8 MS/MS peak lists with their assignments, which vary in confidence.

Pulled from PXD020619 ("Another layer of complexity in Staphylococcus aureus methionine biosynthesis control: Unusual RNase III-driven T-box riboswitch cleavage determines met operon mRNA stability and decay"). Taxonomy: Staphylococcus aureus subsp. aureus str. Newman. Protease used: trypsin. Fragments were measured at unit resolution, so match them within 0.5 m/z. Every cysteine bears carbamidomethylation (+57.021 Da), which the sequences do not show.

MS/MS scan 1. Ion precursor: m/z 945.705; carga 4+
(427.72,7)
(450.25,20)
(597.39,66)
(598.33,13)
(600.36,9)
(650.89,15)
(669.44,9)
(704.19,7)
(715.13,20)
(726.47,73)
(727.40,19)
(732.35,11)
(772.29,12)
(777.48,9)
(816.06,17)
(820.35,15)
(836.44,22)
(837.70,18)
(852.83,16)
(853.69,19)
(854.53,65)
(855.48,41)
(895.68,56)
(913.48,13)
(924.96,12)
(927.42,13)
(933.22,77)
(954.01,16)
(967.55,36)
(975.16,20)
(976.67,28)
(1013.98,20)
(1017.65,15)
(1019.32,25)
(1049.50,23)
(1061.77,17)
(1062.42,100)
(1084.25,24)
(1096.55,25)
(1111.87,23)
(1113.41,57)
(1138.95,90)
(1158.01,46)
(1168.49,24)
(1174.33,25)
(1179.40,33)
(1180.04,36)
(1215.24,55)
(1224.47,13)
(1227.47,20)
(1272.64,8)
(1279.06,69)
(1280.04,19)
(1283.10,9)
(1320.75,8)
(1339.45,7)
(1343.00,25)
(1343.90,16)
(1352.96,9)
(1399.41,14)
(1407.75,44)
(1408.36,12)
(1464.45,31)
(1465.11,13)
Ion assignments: [(427.72, "y6^2+"), (450.25, "y3"), (597.39, "y4"), (598.33, "y4 13C"), (600.36, "b6-H2O"), (650.89, "b12^2+"), (704.19, "y16^3+"), (715.13, "b13^2+"), (726.47, "y5"), (727.40, "y5 13C"), (854.53, "y6"), (855.48, "y6 13C"), (895.68, "b23^3+"), (954.01, "b17^2+"), (967.55, "y7"), (1019.32, "b26^3+"), (1084.25, "b19^2+ or y26^3+"), (1096.55, "y8"), (1158.01, "b20^2+"), (1179.40, "y29^3+"), (1279.06, "b22^2+"), (1343.00, "b23^2+")]
Assignment: LMAQSSIKPMVNQIEVHPYFNQQELQEFCDR
ID confidence: near certain
Could also be: n/a
Modifications: only the fixed ones | Formula: C165H255N45O51S3

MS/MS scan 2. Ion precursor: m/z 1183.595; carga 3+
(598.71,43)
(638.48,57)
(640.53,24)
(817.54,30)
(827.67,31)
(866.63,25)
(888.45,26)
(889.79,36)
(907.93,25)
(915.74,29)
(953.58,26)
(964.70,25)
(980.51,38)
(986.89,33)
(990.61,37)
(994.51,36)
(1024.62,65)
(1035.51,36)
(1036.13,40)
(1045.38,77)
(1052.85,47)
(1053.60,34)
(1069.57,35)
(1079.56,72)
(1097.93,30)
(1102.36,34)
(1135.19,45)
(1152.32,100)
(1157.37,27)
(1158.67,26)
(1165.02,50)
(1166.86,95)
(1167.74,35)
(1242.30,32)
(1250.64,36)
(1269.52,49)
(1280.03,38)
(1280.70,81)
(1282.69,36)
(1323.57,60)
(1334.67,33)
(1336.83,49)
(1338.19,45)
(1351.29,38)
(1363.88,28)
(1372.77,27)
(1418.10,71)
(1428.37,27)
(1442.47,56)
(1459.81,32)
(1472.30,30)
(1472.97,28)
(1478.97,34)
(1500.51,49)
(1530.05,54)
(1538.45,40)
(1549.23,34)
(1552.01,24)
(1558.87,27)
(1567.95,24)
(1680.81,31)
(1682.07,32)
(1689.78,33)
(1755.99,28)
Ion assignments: [(638.48, "y5"), (640.53, "y11^2+"), (866.63, "y7"), (953.58, "b9"), (980.51, "y8"), (1024.62, "b10"), (1035.51, "b20^2+"), (1166.86, "y10"), (1167.74, "y10 13C"), (1336.83, "b13"), (1567.95, "y14"), (1682.07, "y15")]
Assignment: LVFYGAGNMAQAIFTGIINSSNLDANDIYLTNK
ID confidence: very likely
Could also be: n/a
Modifications: none | Formula: C159H246N40O50S

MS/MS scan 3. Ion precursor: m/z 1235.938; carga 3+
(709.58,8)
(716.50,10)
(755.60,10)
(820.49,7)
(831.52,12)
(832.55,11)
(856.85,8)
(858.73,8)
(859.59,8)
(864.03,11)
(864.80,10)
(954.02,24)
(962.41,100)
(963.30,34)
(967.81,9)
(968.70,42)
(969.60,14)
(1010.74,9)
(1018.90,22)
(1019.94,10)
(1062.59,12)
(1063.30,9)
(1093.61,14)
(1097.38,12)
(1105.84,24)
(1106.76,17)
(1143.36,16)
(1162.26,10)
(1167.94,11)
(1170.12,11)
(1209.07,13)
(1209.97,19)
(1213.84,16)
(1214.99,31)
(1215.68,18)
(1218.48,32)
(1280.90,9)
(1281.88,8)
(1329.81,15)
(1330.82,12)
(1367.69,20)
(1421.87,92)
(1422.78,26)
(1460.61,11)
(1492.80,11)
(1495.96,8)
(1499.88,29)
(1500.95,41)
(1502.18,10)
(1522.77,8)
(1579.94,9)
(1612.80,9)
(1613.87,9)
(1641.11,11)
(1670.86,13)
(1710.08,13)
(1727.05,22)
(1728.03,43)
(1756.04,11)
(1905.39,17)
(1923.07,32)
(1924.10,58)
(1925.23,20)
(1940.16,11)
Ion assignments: [(755.60, "b7"), (1143.36, "b23^2+"), (1170.12, "y23^2+"), (1213.84, "y24^2+"), (1280.90, "b12"), (1281.88, "b12 13C"), (1367.69, "b13"), (1421.87, "y13"), (1422.78, "y13 13C"), (1492.80, "y14"), (1495.96, "b15"), (1579.94, "y15"), (1710.08, "b17")]
Assignment: NVKDNAIVLEAISGADVNDSTSAPVDDVDFTSEIGK
ID confidence: very likely
Could also be: n/a
Modifications: none | Formula: C157H253N41O62

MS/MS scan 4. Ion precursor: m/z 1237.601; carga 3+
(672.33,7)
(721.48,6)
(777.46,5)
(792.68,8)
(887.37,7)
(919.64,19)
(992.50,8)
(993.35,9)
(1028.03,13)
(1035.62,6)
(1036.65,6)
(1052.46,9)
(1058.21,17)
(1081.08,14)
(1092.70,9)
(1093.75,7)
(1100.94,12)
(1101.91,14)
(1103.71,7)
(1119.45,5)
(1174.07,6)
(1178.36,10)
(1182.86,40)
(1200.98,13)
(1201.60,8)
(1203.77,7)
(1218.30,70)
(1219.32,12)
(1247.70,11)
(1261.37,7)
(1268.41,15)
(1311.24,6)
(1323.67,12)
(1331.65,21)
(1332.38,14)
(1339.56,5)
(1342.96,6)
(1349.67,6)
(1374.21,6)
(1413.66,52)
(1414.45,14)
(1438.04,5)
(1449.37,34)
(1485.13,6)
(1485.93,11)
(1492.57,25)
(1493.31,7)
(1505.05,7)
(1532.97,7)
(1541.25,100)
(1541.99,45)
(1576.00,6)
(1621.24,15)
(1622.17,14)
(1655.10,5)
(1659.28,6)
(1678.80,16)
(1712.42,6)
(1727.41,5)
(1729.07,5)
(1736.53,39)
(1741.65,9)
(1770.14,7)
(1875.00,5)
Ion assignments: [(721.48, "y7"), (792.68, "y17^2+"), (887.37, "b8"), (992.50, "y21^2+"), (1035.62, "y11"), (1092.70, "y12"), (1093.75, "y12 13C"), (1100.94, "y23^2+"), (1178.36, "b10"), (1331.65, "b12-NH3 or y27^2+"), (1413.66, "y15"), (1875.00, "b16")]
Assignment: LQDDCPSAYQVAYSEFGPVVAAHLGSGGLGLGYVGR
ID confidence: toss-up
Could also be: LQEDCPSGYQVAYSEFGPVVAAHLGSGGLGLGYVGR [long shot]
Different peptides fit this precursor.

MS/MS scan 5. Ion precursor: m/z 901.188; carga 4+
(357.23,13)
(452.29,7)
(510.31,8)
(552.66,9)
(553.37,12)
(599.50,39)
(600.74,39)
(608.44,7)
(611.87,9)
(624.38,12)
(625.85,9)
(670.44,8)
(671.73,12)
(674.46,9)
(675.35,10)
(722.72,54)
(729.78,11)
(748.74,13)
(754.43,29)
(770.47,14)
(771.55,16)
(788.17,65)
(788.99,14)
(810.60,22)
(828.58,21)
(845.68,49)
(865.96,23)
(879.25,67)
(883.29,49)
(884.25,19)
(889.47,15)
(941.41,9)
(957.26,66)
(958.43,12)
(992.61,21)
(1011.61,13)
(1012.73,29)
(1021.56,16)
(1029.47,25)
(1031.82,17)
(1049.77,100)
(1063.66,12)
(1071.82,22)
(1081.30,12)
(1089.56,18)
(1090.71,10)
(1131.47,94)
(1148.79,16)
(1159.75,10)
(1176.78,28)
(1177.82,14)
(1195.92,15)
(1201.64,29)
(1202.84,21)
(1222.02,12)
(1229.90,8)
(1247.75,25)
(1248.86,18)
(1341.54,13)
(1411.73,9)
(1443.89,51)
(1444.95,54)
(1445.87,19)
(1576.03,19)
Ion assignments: [(599.50, "y5"), (600.74, "y16^3+"), (671.73, "b12^2+"), (722.72, "y13^2+"), (788.17, "y14^2+"), (845.68, "b15^2+ or b8"), (957.26, "y17^2+"), (992.61, "b9"), (1011.61, "y9-H2O"), (1021.56, "y18^2+ or a10"), (1029.47, "y9"), (1049.77, "y19^2+"), (1131.47, "y20^2+"), (1159.75, "y10-NH3"), (1176.78, "y10"), (1177.82, "y10 13C"), (1195.92, "y21^2+"), (1247.75, "y11"), (1248.86, "y11 13C"), (1341.54, "b12"), (1443.89, "y13"), (1444.95, "y13 13C")]
Assignment: YHDADATAFGYEYGQIPQMPVAFQSSKPLIEK
ID confidence: very likely
Could also be: n/a
Modifications: none | Formula: C165H241N39O50S

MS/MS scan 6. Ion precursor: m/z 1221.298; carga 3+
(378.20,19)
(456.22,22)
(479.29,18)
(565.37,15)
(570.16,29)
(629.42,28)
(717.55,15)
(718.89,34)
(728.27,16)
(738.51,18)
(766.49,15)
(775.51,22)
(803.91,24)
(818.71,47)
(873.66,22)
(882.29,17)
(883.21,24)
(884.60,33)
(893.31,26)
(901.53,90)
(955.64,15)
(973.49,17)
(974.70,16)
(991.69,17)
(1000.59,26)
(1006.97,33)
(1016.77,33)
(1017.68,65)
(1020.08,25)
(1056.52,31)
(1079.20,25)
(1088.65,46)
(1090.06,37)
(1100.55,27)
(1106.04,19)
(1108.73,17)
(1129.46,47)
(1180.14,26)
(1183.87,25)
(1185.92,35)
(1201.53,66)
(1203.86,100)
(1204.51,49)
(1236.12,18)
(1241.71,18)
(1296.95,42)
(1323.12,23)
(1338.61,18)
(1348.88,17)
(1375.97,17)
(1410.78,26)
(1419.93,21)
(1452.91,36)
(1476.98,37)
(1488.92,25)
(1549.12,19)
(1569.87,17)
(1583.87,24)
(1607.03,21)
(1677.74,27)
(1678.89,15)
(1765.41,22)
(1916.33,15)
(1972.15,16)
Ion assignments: no ion series assigned
Assignment: unidentified

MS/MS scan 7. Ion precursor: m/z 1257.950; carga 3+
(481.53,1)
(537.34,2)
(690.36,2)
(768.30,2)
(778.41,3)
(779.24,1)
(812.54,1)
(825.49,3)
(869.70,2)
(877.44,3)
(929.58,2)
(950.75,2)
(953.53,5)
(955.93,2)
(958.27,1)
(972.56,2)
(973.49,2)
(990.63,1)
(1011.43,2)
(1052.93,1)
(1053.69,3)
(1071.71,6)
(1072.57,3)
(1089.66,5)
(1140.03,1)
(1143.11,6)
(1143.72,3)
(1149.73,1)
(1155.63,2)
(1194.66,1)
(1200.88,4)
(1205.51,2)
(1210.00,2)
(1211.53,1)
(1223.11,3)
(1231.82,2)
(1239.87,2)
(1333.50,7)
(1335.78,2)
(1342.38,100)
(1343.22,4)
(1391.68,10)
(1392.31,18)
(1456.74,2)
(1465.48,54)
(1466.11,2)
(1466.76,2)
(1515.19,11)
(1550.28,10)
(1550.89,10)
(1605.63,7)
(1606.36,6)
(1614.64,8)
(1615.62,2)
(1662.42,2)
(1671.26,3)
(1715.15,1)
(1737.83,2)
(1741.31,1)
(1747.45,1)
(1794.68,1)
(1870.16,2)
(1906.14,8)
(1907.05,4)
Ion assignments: no ion series assigned
Assignment: no peptide assigned

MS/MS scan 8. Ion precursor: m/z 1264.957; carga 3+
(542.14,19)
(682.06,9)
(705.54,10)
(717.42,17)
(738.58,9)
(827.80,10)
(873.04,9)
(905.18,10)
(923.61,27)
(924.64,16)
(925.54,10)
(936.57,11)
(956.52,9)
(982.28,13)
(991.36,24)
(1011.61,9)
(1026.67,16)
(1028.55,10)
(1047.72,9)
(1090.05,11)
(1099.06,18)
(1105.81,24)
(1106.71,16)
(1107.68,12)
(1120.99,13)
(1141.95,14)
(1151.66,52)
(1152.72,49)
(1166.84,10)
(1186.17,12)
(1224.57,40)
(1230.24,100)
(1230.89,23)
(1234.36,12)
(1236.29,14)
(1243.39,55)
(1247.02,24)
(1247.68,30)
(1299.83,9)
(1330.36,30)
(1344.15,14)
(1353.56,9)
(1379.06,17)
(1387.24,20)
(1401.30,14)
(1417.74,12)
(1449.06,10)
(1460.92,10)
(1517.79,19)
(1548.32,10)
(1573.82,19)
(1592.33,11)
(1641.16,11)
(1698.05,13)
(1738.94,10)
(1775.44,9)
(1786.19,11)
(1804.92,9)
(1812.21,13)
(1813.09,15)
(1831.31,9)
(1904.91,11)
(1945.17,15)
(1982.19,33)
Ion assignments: no ion series assigned
Assignment: no reliable match